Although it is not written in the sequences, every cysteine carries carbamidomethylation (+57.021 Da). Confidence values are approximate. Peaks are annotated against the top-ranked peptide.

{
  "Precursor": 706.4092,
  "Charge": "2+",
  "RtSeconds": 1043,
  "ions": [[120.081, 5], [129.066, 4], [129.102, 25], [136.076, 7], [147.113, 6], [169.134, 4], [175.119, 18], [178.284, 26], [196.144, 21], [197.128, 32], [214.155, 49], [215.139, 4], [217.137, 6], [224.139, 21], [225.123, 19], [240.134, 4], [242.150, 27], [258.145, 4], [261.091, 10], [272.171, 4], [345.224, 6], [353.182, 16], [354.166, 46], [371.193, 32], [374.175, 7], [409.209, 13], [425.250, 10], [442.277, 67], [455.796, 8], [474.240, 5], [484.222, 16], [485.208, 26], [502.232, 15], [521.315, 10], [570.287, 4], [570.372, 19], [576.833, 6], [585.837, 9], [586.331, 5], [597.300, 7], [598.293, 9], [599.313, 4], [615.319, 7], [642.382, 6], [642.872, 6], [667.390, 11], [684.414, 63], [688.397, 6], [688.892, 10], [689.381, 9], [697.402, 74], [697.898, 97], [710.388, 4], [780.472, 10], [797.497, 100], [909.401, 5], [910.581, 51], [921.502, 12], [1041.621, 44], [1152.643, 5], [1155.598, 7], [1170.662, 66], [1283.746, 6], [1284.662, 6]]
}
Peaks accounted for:
* 175.119 = y1 +R
* 345.224 = y3 +GL
* 442.277 = y4 +P
* 570.372 = y5 +K
* 684.414 = y6 +N
* 797.497 = y7 +L
* 910.581 = y8 +I
* 455.796 = y8^2+
* 1041.621 = y9 +M
* 521.315 = y9^2+
* 1170.662 = y10 +E
* 585.837 = y10^2+
* 1283.746 = y11 +L
* 642.382 = y11^2+
* 242.150 = b2 +QL
* 371.193 = b3 +E
* 502.232 = b4 +M
* 615.319 = b5 +I
* 425.250 = y4-17
* 667.390 = y6-17
* 780.472 = y7-17
* 576.833 = y10-18^2+
* 224.139 = b2-18
* 225.123 = b2-17
* 353.182 = b3-18
* 354.166 = b3-17
* 484.222 = b4-18
* 485.208 = b4-17
* 597.300 = b5-18
* 598.293 = b5-17
* 710.388 = b6-18
* 214.155 = a2
* 474.240 = a4
* 697.402 = precursor-18^2+
* 697.898 = precursor-17^2+
* 261.091 = EM internal
* 374.175 = LEM internal
Likeliest peptide: QLEMILNKPGLR - secure, 99%
Molecular formula: C62H110N18O17S
Precursor mass error: +1.5 ppm
Bond coverage: 10 of 11
Protein: Aldo-keto reductase family 1, member C-like (Akr1cl, Q3UXL1)
Position in protein: 171-182
Taxon: Mus musculus
Observed mass: 1410.804 Da
Order not shown by the fragments: G10-L11

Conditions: The analysed material came from Mus musculus. Adult mouse testis lysate in nondenaturing buffer; IP with anti-SMG6, anti-SMG7 or rabbit IgG on Dynabeads Protein G; washed; nanoLC (C18, 30 min gradient) Orbitrap MS with HCD data-dependent acquisition. The sample: material: chromatoid body from testis; genotype: Smg6 germ-cell conditional knockout (Ngn3-Cre); extract: DDX4 immunoprecipitation (chromatoid body isolation). The peptides come from proteins digested with trypsin. Acquired on LTQ Orbitrap Elite with HCD.